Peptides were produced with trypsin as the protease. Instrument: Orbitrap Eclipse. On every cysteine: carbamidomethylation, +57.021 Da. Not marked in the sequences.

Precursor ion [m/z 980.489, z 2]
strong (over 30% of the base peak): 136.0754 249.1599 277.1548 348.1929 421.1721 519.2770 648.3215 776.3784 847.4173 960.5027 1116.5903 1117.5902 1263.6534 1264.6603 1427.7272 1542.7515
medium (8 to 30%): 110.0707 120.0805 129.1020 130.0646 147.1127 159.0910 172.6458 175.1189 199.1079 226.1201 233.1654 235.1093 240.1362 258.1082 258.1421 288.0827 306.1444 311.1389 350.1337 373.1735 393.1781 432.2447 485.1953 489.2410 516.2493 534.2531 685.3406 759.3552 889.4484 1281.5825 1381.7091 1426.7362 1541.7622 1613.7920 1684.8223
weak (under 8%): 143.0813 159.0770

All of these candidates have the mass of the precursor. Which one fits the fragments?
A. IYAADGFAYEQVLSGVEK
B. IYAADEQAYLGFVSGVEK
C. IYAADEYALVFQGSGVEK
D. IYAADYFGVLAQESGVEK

(D)
Matched fragment ions of the b and y series: 10 for A, 9 for B, 9 for C and 15 for D.

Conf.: high
Identified fragments: 120.0805 = immonium F, 129.1020 = y1-H2O, 136.0754 = immonium Y, 143.0813 = internal AA, 147.1127 = y1, 235.1093 = internal YA, 249.1599 = a2, 258.1082 = internal QE, 258.1421 = y2-H2O, 277.1548 = b2, 306.1444 = internal YAA, 311.1389 = internal YF, 348.1929 = b3, 350.1337 = internal ADY, 373.1735 = internal ESGV, 421.1721 = internal YAAD, 432.2447 = y4, 516.2493 = b5-H2O, 519.2770 = y5, 534.2531 = b5, 648.3215 = y6, 759.3552 = y7-NH3, 776.3784 = y7, 847.4173 = y8, 960.5027 = y9, 1116.5903 = y11, 1117.5902 = y11 13C, 1263.6534 = y12, 1426.7362 = y13, 1541.7622 = y14, 1684.8223 = b16